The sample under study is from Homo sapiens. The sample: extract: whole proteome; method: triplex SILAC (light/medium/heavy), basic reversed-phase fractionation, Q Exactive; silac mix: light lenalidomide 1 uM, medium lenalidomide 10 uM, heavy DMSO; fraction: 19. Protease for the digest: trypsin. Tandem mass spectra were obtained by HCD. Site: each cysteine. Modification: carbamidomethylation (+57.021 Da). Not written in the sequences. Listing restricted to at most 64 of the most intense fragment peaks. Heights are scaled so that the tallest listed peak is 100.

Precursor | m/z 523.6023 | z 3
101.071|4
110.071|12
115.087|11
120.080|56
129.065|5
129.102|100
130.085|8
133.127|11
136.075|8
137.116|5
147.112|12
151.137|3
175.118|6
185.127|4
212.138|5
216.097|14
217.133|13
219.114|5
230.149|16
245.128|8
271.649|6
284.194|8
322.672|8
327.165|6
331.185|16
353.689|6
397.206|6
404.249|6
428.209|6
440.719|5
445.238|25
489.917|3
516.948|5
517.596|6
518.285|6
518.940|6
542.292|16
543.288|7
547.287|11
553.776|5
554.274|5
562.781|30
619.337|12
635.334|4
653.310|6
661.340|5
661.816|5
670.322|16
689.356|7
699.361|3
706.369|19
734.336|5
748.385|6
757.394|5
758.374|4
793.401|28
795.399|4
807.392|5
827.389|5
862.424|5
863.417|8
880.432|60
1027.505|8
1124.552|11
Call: TKTNPFSSSTNKEK
P(correct): 99%
Not ruled out: -
Modifications: none; Error: +0.6 ppm; Backbone bonds with an ion: 11 of 13; Protein's organism: Homo sapiens
Fragment annotation:
120.080: F immonium
129.102: y1-H2O
130.085: y1-NH3
147.112: y1
212.138: b2-H2O
216.097: internal-TN
217.133: internal-PF-CO
230.149: b2
245.128: internal-PF
271.649: b5^2+
353.689: y6^2+
397.206: y7^2+
404.249: y3
428.209: b4-NH3
440.719: y8^2+
445.238: b4
489.917: y13^3+
517.596: prec-H2O^3+
518.285: y4
542.292: b5
553.776: y10-H2O^2+
554.274: y10-NH3^2+
562.781: y10^2+
619.337: y5
661.816: y12-NH3^2+
670.322: y12^2+
689.356: b6
706.369: y6
758.374: b7-H2O
793.401: y7
862.424: y8-H2O
863.417: b8
880.432: y8
1027.505: y9
1124.552: y10